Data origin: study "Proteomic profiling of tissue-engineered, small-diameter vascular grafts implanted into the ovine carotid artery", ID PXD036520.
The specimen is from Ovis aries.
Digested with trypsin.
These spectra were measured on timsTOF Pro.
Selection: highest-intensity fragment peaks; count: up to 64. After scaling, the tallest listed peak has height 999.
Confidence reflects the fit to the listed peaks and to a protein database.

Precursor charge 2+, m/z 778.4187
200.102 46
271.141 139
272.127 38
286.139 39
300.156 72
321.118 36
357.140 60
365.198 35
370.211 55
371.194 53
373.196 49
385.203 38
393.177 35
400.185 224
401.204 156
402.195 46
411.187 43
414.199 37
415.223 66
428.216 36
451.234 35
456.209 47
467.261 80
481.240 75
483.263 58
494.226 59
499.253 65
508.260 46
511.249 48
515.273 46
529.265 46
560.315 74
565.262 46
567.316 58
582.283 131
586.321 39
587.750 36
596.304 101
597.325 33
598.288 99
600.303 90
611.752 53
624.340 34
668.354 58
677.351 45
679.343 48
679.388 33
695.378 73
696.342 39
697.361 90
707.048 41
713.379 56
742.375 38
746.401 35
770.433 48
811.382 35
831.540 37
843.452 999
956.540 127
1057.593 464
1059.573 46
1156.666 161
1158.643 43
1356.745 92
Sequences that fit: {"AQAEVTLPSVQADVK": "99%"}
Formula: C67H114N18O24
Monoisotopic mass: 1554.8253 Da
Precursor mass error: -1.6 ppm
Matched intensity: 62%
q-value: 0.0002
Taxon: Ovis aries
Residues whose order the peaks leave open: A1-Q2, S9-K15
Ions assigned:
- b2, 200.102
- b3, 271.141
- internal-ADV, 286.139
- internal-AEV, 300.156
- y7-NH3++, 365.198
- b4, 400.185
- internal-AEVT, 401.204
- internal-VQAD, 414.199
- y4-NH3, 415.223
- internal-QAEV, 428.216
- b5-H2O, 481.240
- b5, 499.253
- b6-H2O, 582.283
- internal-PSVQAD, 598.288
- b6, 600.303
- b7-H2O, 695.378
- b7, 713.379
- y7, 746.401
- y8, 843.452
- y9, 956.540
- y10, 1057.593
- y11, 1156.666
- y13, 1356.745